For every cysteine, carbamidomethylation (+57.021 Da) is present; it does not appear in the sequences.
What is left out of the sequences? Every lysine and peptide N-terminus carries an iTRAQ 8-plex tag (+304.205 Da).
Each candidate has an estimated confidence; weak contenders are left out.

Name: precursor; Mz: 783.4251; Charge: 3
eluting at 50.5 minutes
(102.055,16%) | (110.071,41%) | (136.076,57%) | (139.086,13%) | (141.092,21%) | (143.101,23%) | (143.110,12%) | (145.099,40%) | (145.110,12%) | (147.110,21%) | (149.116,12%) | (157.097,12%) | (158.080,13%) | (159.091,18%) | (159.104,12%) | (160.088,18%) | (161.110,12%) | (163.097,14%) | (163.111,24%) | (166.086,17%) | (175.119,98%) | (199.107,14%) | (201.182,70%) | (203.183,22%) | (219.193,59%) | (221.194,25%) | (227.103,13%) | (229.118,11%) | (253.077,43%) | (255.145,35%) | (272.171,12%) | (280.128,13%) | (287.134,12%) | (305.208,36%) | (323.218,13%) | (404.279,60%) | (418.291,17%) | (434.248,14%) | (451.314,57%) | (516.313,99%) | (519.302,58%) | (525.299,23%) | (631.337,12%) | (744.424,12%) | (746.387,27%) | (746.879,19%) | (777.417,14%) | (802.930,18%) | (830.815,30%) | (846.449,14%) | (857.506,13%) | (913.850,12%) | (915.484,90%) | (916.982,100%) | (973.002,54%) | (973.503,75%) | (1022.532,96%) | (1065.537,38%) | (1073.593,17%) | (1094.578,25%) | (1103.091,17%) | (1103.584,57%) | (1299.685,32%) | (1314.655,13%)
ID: VDSSVTRPESEILDIVER (confident)
Calculated monoisotopic mass: 2347.2538 Da; Source protein: Alpha N-terminal protein methyltransferase 1 (C7M84_019609, A0A3R7LTL5); Position in protein: 208-225; Neutral mass: 2347.253 Da
Identified fragments:
102.06 → E immonium
175.12 → y1
287.13 → y2-NH3
404.28 → b1
516.31 → y4
519.30 → b2
525.30 → b7 2+
631.34 → y5
744.42 → y6
746.39 → b11 2+
777.42 → p-H2O 3+
802.93 → b12 2+
857.51 → y7
915.48 → y16 2+
916.98 → b14 2+
973.00 → y17 2+
973.50 → y17 2+ isotope
1073.59 → y9
1299.69 → y11

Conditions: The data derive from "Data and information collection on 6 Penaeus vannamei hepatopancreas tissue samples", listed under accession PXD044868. Biological source: Penaeus vannamei. Recorded for this sample: material: hepatopancreas; treatment: white spot syndrome virus infection; time: 12 h post infection. Enzymatic digestion was performed using trypsin. Recorded on Q Exactive HF.